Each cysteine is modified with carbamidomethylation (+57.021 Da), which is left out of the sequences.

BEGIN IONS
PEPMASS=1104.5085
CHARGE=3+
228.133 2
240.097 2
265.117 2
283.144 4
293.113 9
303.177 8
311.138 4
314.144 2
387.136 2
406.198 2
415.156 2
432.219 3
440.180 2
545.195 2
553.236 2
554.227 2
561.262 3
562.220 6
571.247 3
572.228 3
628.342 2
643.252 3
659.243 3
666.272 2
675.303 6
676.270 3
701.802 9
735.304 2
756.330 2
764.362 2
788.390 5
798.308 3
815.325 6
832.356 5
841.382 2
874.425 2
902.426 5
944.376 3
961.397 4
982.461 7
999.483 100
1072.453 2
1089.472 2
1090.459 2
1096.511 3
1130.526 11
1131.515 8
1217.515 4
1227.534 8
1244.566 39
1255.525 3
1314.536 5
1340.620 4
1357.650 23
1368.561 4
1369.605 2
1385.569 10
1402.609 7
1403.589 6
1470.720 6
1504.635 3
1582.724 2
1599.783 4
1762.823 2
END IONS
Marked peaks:
mz,ion
303.177,y2
432.219,y3
561.262,y4
675.303,y5
788.390,y6
902.426,y7
999.483,y8
1130.526,y9
1244.566,y10
1357.650,y11
1470.720,y12
1599.783,y13
1762.823,y14
415.156,b4
562.220,b5
676.270,b6
832.356,b7
961.397,b8
1217.515,b10
1402.609,b12
701.802,b12++
982.461,y8-NH3
1227.534,y10-NH3
1340.620,y11-NH3
545.195,b5-NH3
659.243,b6-NH3
815.325,b7-NH3
944.376,b8-NH3
1314.536,b11-NH3
1385.569,b12-NH3
228.133,internal-LN
265.117,internal-YE-CO
283.144,internal-FY-CO
293.113,internal-YE
311.138,internal-FY
314.144,internal-QNA
406.198,internal-YEI
440.180,internal-FYE
Top hit: ADNNFNK(fo)EQQNAFYEILNMPNLNEEQR
Certainty: 90%
Alternative assignments: nothing close
Elemental formula: C141H211N41O50S
Calculated monoisotopic mass: 3310.4949 Da
Bonds covered: 20 of 26
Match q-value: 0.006

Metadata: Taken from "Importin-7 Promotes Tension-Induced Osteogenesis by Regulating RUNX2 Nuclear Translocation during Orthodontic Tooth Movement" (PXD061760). This one is from Rattus norvegicus. Sample conditions: material: bone marrow mesenchymal stem cells (lysate); pull-down: IgG control; extract: immunoprecipitate. The enzyme used for digestion was trypsin. Data acquired on Q Exactive. These are deconvoluted peaks, so an ion of higher charge, the precursor included, can appear at its 1+ m/z.